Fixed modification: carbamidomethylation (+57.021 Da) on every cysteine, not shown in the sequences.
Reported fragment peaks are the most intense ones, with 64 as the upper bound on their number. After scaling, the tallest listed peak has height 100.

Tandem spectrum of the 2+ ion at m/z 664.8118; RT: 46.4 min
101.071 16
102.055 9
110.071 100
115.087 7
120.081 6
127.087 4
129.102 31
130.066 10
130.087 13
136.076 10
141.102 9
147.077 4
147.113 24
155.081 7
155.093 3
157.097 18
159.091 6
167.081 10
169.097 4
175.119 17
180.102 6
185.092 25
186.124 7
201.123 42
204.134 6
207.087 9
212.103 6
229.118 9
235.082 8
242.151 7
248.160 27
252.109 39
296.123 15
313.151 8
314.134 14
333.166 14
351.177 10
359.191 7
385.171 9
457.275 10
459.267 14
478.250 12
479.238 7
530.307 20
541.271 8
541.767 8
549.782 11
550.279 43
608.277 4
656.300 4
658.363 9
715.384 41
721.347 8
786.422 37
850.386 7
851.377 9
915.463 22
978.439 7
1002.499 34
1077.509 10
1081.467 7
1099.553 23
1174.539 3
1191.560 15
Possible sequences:
  HNVQEGWTETK	99%
PTMs: none
Monoisotopic mass: 1327.6157 Da
Mass error: -5.0 ppm
Explained intensity: 42%
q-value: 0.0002
Residues whose order the peaks leave open: G6-W7, T8-E9
Fragment assignments: 110.071 -> H immonium | 252.109 -> b2 | 129.102 -> y1-18 | 248.160 -> y2 | 147.113 -> y1 | 101.071 -> Q immonium | 1191.560 -> y10 | 333.166 -> b3-18 | 130.087 -> y1-17 | 478.250 -> y4 | 351.177 -> b3 | 1077.509 -> y9 | 102.055 -> E immonium | 851.377 -> b7 | 235.082 -> b2-17 | 721.347 -> y6 | 1081.467 -> b9 | 479.238 -> b4 | 978.439 -> y8 | 359.191 -> y3-18 | 850.386 -> y7 | 159.091 -> W immonium | 656.300 -> precursor-17^2 | 608.277 -> b5 | 1174.539 -> y10-17

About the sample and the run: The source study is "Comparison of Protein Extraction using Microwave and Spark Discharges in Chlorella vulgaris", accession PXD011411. The sample originates from Chlorella vulgaris. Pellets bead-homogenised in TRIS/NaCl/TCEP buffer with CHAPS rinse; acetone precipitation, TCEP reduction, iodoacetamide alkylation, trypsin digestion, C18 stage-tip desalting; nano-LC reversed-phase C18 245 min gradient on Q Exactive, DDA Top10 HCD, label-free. Cleavage enzyme: trypsin. Peptides were fragmented with HCD and the spectra were recorded on Q Exactive.